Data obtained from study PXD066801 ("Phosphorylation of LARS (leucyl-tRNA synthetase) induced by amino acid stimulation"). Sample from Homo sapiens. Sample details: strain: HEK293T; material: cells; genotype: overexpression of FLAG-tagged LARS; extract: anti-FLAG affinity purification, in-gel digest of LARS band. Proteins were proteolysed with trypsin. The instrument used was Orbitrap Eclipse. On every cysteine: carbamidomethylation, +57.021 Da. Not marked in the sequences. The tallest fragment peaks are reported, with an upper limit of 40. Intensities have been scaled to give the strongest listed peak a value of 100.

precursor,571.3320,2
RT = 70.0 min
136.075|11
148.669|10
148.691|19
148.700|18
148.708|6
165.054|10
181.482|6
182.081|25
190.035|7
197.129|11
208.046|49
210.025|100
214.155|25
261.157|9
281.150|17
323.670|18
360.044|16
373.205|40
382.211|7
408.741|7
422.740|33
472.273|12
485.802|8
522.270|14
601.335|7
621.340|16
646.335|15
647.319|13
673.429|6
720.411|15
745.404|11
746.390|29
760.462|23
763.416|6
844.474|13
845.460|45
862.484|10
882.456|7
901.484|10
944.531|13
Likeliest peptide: GGGPISSILVNK
Estimated probability: 80%
Marked peaks: y7+ at 760.46, y2+ at 261.16, y9++ at 485.80, b5+ at 382.21, y6+ at 673.43